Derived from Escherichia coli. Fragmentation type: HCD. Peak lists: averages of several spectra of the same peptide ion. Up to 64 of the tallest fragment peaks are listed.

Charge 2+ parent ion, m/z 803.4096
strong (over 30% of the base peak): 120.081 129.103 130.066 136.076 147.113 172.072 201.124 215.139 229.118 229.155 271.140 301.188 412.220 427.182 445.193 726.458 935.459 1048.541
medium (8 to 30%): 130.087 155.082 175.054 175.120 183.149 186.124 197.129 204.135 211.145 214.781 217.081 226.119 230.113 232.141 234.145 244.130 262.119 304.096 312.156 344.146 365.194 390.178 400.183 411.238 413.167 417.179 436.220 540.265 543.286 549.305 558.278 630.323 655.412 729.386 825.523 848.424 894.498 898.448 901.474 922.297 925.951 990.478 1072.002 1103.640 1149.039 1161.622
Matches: {"DIDTLISNNALW[Oxidation]SK": "almost certain"}
Modifications: oxidation on W12 | Calculated mass: 1604.8046 Da | Explained intensity: 35% | Backbone bonds with an ion: 10 of 13 | Taxon: Escherichia coli
Annotation: 129.103 (y1-H2O) | 130.087 (y1-NH3) | 147.113 (y1) | 201.124 (a2) | 229.118 (b2) | 234.145 (y2) | 344.146 (b3) | 427.182 (b4-H2O) | 436.220 (y3) | 445.193 (b4) | 540.265 (b5-H2O) | 549.305 (y4) | 558.278 (b5) | 848.424 (y7) | 935.459 (y8) | 1048.541 (y9) | 1161.622 (y10)